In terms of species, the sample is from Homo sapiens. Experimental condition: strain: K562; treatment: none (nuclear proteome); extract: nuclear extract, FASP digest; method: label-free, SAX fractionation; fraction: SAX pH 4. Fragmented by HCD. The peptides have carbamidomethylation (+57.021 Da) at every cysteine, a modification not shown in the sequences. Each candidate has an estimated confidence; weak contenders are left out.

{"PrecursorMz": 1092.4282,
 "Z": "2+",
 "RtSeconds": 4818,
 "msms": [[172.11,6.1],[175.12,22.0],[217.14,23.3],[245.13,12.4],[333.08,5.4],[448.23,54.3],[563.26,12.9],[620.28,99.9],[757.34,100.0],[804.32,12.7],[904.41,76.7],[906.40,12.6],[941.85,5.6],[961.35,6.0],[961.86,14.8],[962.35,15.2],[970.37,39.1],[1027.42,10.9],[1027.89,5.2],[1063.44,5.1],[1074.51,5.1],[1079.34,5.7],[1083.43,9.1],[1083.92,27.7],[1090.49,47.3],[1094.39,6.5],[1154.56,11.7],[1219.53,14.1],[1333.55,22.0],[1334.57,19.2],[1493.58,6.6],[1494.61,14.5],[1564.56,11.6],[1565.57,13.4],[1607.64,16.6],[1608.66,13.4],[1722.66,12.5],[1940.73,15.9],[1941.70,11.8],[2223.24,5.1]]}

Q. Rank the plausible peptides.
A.
#1 MIGCDNCNEWFHGDCIR (prob. 0.99)

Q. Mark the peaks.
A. 175.12 y_1, 217.14 a_2, 245.13 b_2, 333.08 internal-GCD, 448.23 y_3, 563.26 y_4, 620.28 y_5, 757.34 y_6, 804.32 y_12 2+, 904.41 y_7, 941.85 y_14 2+, 961.35 y_15-H2O 2+, 970.37 y_15 2+, 1083.43 prec-H2O 2+, 1083.92 prec-NH3 2+, 1090.49 y_8, 1219.53 y_9, 1564.56 b_12, 1565.57 b_12 M+1, 1607.64 y_12, 1722.66 y_13

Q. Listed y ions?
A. y1, y3, y4, y5, y6, y7, y8, y9, y12, y13, y14 and y15.

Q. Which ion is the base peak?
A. The peak at m/z 757.34 is y_6: the last 6 residues (HGDCIR), charge 1+.